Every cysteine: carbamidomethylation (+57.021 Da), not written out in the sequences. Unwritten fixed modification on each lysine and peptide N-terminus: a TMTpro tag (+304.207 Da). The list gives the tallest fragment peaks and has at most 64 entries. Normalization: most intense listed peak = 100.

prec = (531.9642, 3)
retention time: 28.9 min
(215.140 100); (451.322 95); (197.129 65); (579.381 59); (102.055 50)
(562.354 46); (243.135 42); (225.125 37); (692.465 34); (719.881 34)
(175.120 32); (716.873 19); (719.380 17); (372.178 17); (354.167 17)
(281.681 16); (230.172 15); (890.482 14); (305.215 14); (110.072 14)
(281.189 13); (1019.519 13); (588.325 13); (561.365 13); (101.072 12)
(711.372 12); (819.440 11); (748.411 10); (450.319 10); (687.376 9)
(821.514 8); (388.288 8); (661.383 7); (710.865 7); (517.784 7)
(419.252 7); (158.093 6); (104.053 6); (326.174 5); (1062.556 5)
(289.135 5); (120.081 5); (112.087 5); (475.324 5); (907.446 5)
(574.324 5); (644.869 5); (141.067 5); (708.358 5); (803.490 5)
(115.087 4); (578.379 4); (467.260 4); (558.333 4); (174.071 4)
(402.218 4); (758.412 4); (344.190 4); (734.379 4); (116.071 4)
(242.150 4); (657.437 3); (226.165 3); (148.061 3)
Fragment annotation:
y1+ +R	175.12
y5+	661.38
y6+ +S	748.41
y7+ +A	819.44
y8+ +A	890.48
y9+ +E	1019.52
b1+ +N	419.25
b6++	467.26
b7+ +E	1062.56
b8++ +L	588.33
b9++ +L	644.87
y1-NH3+	158.09
y2-NH3+	289.14
y3-NH3+	402.22
b2-NH3+	558.33
b3-NH3+	687.38
b3-NH3++	344.19
b4-NH3+	758.41
imm. E	102.06
imm. M	104.05
imm. R-NH3	112.09
cleaved tag	305.22
Potential peptides:
1. NREAASELLMR (0.99)
Modified residues: only the fixed ones; Error: +4.9 ppm; Explained intensity: 23%; Bond coverage: 10 of 10; From protein: Spectrin beta chain, non-erythrocytic 1 (Sptbn1, Q62261); Position in protein: 1260-1270; Organism: Mus musculus; Stretches of unproven order: none

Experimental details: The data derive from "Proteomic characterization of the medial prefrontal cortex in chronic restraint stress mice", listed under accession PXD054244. Material from Mus musculus was analysed. Sample conditions: material: medial prefrontal cortex. Protease for the digest: trypsin. The instrument used was Orbitrap Fusion Lumos.